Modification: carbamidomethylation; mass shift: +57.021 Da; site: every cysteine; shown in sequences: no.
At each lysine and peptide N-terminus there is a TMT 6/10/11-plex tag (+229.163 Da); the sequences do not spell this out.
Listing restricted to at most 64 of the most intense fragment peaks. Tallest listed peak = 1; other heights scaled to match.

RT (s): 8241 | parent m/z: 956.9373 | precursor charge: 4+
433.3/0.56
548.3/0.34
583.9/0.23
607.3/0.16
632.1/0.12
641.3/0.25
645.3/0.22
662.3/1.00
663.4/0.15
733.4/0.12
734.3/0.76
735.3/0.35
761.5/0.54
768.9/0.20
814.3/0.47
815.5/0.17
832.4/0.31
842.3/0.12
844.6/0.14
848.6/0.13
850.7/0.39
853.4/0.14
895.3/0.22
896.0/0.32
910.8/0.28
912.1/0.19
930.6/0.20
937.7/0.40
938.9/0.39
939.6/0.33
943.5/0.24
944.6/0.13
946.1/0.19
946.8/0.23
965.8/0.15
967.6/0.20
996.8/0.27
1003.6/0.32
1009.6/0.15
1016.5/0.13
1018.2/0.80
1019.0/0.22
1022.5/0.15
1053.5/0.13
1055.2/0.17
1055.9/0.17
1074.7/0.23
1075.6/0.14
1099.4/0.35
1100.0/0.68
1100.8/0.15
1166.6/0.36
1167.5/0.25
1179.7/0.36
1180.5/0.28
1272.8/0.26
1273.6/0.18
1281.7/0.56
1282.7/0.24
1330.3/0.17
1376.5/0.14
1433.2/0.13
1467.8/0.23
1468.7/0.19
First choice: ETM[Oxidation]QCTGLDWCYTGGDCAGSAAIIEAVNDGK 99%
Modifications: oxidation on M3
Precursor error: -0.1 ppm
Matched intensity: 52%
Cleavages seen: 17 of 30
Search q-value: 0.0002
Source protein: dihydropyrimidine dehydrogenase (NADP(+)) (PAPYR_2780, A0ABQ8UP25)
Location: 458-488
Protein's organism: Paratrimastix pyriformis
Residues the ladder does not order: E1-M3, Q4-C5, T6-G7, C17-I23, I24-E25, G30-K31
Fragment annotation: 433.3 [y2] | 548.3 [y3] | 607.3 [b3] | 645.3 [y4-NH3] | 662.3 [y4] | 663.4 [y4 isotope] | 761.5 [y5] | 832.4 [y6] | 853.4 [y15^2] | 895.3 [b5] | 910.8 [y16^2] | 943.5 [y7-H2O] | 944.6 [y7-H2O isotope] | 967.6 [y18^2] | 1003.6 [b15^2] | 1018.2 [y19^2] | 1053.5 [b7] | 1074.7 [y8] | 1075.6 [y8 isotope] | 1099.4 [y20^2] | 1166.6 [b8] | 1167.5 [b8 isotope] | 1179.7 [y21^2] | 1272.8 [y22^2] | 1281.7 [b9] | 1282.7 [b9 isotope] | 1330.3 [y23^2] | 1376.5 [b23^2] | 1467.8 [b10] | 1468.7 [b10 isotope]

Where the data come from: Derived from Paratrimastix pyriformis. Experimental condition: material: cells; tmt channels: differential centrifugation subcellular fractions (LOPIT). The protease used was trypsin. Fragmentation was carried out by CID, with Orbitrap Fusion as the instrument. MS2 resolution: low (0.5 m/z tolerance).